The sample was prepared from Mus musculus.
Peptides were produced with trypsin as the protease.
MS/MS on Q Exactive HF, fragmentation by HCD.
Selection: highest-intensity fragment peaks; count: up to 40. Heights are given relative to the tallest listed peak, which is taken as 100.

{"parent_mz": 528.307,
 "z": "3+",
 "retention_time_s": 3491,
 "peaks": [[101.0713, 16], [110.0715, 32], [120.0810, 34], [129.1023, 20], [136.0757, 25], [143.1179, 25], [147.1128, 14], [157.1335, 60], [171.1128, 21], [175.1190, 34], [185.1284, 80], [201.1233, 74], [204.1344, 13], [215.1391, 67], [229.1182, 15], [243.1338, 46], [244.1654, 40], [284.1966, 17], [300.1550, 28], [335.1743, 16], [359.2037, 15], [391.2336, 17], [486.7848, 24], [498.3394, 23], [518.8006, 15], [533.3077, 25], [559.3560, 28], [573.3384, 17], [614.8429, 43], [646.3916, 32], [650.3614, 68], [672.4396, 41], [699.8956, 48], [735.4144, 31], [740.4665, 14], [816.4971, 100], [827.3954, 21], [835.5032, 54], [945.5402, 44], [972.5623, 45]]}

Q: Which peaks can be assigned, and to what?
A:
101.0713 → immonium Q
110.0715 → immonium H
136.0757 → immonium Y
143.1179 → internal-AV-CO
157.1335 → a2
171.1128 → internal-AV
175.1190 → y1
185.1284 → b2
201.1233 → internal-LS
284.1966 → b3
486.7848 → y8^2
559.3560 → y5
614.8429 → y11^2
650.3614 → y12^2
672.4396 → y6
699.8956 → y13^2
735.4144 → y14^2
835.5032 → y7
972.5623 → y8

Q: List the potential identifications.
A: IAVAGAQHYLSAILR, probability 99%

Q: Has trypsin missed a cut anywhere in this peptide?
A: None present.

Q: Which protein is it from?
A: Phosphofurin acidic cluster sorting protein 2 (Pacs2, Q3V3Q7), residues 522 to 536.

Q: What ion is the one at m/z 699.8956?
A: You are looking at y13^2 at m/z 699.8956, which corresponds to the last 13 residues (VAGAQHYLSAILR), charge 2+.

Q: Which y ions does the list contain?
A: y1, y5, y6, y7, y8, y11, y12, y13 and y14.